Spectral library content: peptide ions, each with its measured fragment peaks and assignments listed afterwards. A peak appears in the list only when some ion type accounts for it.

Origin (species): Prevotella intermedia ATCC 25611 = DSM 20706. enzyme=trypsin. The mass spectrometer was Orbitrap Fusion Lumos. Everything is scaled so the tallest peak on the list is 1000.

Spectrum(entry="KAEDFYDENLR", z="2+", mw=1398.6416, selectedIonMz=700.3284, mz=[1271.557, 1200.519, 1071.476, 956.449, 809.378, 531.289, 175.118, 136.075], intensity=[1000, 698, 572, 752, 457, 593, 598, 386], assignment=["y10+", "y9+", "y8+", "y7+", "y6+", "y4+", "y1+", "Imm-Y"])
Conf.: 99%

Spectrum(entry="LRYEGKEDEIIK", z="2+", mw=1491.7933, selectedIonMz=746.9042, mz=[1346.702, 1318.701, 1233.616, 1205.616, 1120.524, 1092.525, 991.483, 876.451, 673.851, 619.319, 617.810, 617.309, 603.312, 562.298, 560.766, 496.241, 270.193, 260.196, 253.165, 242.186, 147.112, 130.086, 129.102], intensity=[239, 114, 469, 225, 600, 138, 414, 121, 306, 149, 630, 537, 1000, 156, 529, 121, 131, 441, 149, 97, 434, 156, 410], assignment=["b11+", "a11+", "b10+", "a10+", "b9+", "a9+", "b8+", "b7+", "b11++", "b5+", "b10++ M+1", "b10++", "y10-H2O++", "b4+", "b9++", "b8++", "b2+", "y2+", "b2-NH3+", "y2-H2O+", "y1+", "y1-NH3+", "y1-H2O+"])
Conf.: 99%

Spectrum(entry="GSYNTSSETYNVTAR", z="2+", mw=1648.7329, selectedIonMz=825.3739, mz=[1342.620, 1325.601, 1228.577, 1210.567, 1127.530, 1109.520, 1040.499, 1022.494, 953.466, 723.378, 560.314, 523.214, 505.202, 446.271, 347.203, 290.113, 278.113, 246.156, 216.097, 175.118, 136.075], intensity=[196, 152, 479, 78, 1000, 109, 788, 62, 380, 270, 200, 89, 70, 125, 337, 170, 300, 103, 215, 336, 970], assignment=["y12+", "y12-NH3+", "y11+", "y11-H2O+", "y10+", "y10-H2O+", "y9+", "y9-H2O+", "y8+", "y6+", "y5+", "b5+", "b5-H2O+", "y4+", "y3+", "b3-H2O+", "YN internal", "y2+", "NT internal", "y1+", "Imm-Y"])
Conf.: 99%

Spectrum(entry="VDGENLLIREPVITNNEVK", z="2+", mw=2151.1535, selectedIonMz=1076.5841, mz=[1906.984, 1878.992, 1664.903, 1663.901, 1549.862, 1448.811, 1420.817, 1411.789, 1335.729, 1307.733, 1298.703, 1281.684, 1139.605, 1111.608, 1068.074, 1013.557, 1010.563, 970.037, 969.536, 817.441, 704.357, 628.294, 603.310, 489.266, 459.184, 358.136, 357.214, 330.141, 246.181, 244.092, 229.093, 216.098, 147.112, 130.086, 129.102], intensity=[416, 287, 331, 240, 310, 1000, 781, 212, 828, 539, 278, 207, 624, 364, 419, 382, 362, 646, 457, 224, 589, 264, 328, 317, 384, 262, 307, 231, 828, 369, 220, 357, 755, 372, 467], assignment=["b17+", "a17+", "b15+ M+1", "b15+", "b14+", "b13+", "a13+", "y12+", "b12+", "a12+", "y11+", "y11-NH3+", "b10+", "a10+", "precursor-NH3++", "y9+", "b9+", "y17++ M+1", "y17++", "y7+", "y6+", "b6+", "y5+", "y4+", "TNNE internal", "NNE internal", "y3-H2O+", "TNN internal", "y2+", "EN internal", "NN internal", "TN internal", "y1+", "y1-NH3+", "y1-H2O+"])
Conf.: 99%

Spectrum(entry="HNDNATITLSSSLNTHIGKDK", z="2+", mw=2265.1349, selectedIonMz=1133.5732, mz=[1706.814, 1613.884, 1552.745, 1500.806, 1483.776, 1399.750, 1286.669, 1199.627, 1125.067, 1112.609, 980.482, 912.484, 849.386, 766.350, 748.333, 738.353, 697.392, 653.266, 635.254, 560.341, 552.217, 524.222, 481.178, 447.257, 415.158, 367.137, 349.125, 262.139, 252.109, 235.082, 110.071], intensity=[203, 284, 191, 743, 229, 387, 728, 281, 645, 243, 254, 254, 249, 405, 277, 198, 268, 470, 294, 399, 567, 225, 412, 941, 291, 334, 294, 201, 1000, 225, 940], assignment=["b16+", "y15+", "b15-NH3+", "y14+", "y14-NH3+", "y13+", "y12+", "y11+", "precursor-NH3++", "y10+", "b9+", "y8+", "b8-H2O+", "b7+", "b7-H2O+", "a7+", "y6+", "b6+", "b6-H2O+", "y5+", "b5+", "a5+", "b4+", "y4+", "NDNA internal", "b3+", "b3-H2O+", "y2+", "b2+", "b2-NH3+", "Imm-H"])
Conf.: 99%

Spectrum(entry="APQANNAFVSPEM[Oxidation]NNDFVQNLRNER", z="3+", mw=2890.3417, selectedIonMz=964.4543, mz=[1298.102, 1266.105, 1262.583, 1230.585, 1205.562, 1175.627, 1173.564, 1158.601, 1148.542, 1116.543, 1113.022, 1081.024, 1039.491, 1007.489, 989.955, 957.955, 946.439, 914.441, 912.463, 650.290, 596.278, 588.317, 579.252, 418.205, 411.198, 368.193, 300.130, 297.156, 279.145, 226.118, 175.118, 169.097, 141.102], intensity=[327, 618, 273, 764, 285, 539, 530, 180, 361, 626, 477, 970, 327, 668, 523, 1000, 378, 890, 212, 210, 201, 759, 340, 179, 285, 391, 208, 653, 183, 738, 456, 310, 450], assignment=["y22++", "y22-CH4SO++", "y21++", "y21-CH4SO++", "y20++", "y9+", "y20-CH4SO++", "y9-NH3+", "y19++", "y19-CH4SO++", "y18++", "y18-CH4SO++", "y17++", "y17-CH4SO++", "y16++", "y16-CH4SO++", "y15++", "y15-CH4SO++", "y7-NH3+", "b7-NH3+", "b6+", "y9++", "b6-NH3+", "y3+", "PQAN internal", "b4+", "ANN internal", "b3+", "b3-H2O+", "PQ internal", "y1+", "b2+", "a2+"])
Conf.: 99%